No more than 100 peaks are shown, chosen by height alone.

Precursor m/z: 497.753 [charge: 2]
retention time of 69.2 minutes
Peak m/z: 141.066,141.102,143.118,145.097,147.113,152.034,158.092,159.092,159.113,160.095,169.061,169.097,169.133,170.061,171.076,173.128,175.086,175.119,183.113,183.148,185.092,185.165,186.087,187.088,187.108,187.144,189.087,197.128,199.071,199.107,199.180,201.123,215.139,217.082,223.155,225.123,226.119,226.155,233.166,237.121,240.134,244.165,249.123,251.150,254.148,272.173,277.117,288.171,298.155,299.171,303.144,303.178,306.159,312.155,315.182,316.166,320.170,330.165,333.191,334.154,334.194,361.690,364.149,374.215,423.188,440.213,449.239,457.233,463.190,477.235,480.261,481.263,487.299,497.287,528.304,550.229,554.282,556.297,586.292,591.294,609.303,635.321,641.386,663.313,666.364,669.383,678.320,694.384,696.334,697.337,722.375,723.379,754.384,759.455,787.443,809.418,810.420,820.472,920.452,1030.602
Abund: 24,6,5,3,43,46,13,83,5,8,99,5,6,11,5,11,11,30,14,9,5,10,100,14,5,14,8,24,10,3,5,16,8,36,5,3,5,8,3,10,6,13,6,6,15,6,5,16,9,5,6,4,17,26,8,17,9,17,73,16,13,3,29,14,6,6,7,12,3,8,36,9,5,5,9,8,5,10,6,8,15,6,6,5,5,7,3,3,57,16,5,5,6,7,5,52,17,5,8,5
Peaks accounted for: 147.113 is y1 | 158.092 is a2 | 159.092 is immonium W | 160.095 is immonium W isotope | 169.061 is b2-NH3 | 173.128 is int(LS-CO) | 183.113 is int(LS-H2O) | 186.087 is b2 | 187.088 is b2 isotope | 189.087 is int(SE-CO) | 199.071 is int(SE-H2O) | 201.123 is int(LS) | 217.082 is int(SE) | 249.123 is int(EF-CO) | 277.117 is int(EF) | 299.171 is b3 | 306.159 is int(FW-CO) | 312.155 is int(LSE-H2O) | 315.182 is y2-H2O | 316.166 is y2-NH3 | 330.165 is int(LSE) | 333.191 is y2 | 334.154 is int(FW) | 334.194 is y2 isotope | 364.149 is int(SEF) | 477.235 is int(LSEF) | 480.261 is y3 | 481.263 is y3 isotope | 550.229 is int(SEFW) | 591.294 is y4-H2O | 609.303 is y4 | 678.320 is y5-H2O | 696.334 is y5 | 697.337 is y5 isotope | 809.418 is y6 | 810.420 is y6 isotope | 920.452 is y7-NH3
Hits:
#1 GQLSEFWK (confidence 0.99)
Mods: none | Molecular formula: C47H67N11O13 | Calculated mass: 993.4920 Da | Explained intensity: 64% | Backbone bonds with an ion: 6 of 7 | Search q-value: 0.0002 | Residues the ladder does not order: G1-Q2

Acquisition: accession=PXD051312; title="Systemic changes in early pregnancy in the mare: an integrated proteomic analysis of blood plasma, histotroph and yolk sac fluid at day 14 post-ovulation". The sample analysed here came from Equus caballus. Enzymatic digestion was performed using trypsin. The method of fragmentation was HCD.